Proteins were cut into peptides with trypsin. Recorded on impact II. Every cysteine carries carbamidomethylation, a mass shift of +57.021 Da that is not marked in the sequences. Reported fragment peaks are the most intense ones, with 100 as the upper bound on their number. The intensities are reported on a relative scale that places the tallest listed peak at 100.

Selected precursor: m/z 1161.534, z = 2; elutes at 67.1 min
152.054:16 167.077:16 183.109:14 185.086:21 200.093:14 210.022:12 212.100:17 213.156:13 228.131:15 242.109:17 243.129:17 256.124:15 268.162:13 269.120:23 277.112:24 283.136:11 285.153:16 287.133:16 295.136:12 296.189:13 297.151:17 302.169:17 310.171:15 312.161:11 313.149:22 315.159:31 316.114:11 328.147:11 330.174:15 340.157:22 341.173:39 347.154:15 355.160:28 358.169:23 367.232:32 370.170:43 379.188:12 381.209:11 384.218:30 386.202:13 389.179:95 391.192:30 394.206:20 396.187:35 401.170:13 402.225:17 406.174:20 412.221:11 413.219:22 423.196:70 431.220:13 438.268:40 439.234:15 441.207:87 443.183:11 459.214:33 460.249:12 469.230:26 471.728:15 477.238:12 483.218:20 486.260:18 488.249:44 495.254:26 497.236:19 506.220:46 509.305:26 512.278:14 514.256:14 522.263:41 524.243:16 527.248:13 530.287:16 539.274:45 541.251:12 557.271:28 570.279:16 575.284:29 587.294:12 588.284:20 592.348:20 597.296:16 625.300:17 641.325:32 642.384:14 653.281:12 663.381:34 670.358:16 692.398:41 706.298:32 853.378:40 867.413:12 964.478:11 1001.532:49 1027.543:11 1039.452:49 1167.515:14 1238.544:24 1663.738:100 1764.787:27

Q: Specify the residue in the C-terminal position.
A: Arginine, i.e. R.

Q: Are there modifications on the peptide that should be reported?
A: Nope.

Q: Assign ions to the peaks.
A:
ion	m/z
y14+	1663.74
b6-H2O+	441.21
y8+	1039.45
y4+	506.22
y7+	853.38
b6+	459.21
y6+	706.30
b8-H2O+	641.33
y3+	391.19
int(PEQ)	355.16
y15+	1764.79
y10+	1238.54
b5+	358.17
b5-H2O+	340.16
int(PEQAA)	497.24
int(TTV)	302.17
int(GAGT)	287.13
a5+	330.17
y9+	1167.52
b10-H2O+	867.41
int(AED)	316.11

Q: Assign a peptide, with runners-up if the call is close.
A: AGAGTTVTPEQAAQWFAEDTDR
Confidence: firm
Not ruled out: -

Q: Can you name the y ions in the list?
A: y3, y4, y6, y7, y8, y9, y10, y14 and y15.

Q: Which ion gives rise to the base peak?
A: That peak, m/z 1663.738, is y14+: the last 14 residues (PEQAAQWFAEDTDR), charge 1+.

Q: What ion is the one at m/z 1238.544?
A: m/z 1238.544, ion y10+, the last 10 residues (AQWFAEDTDR), charge 1+.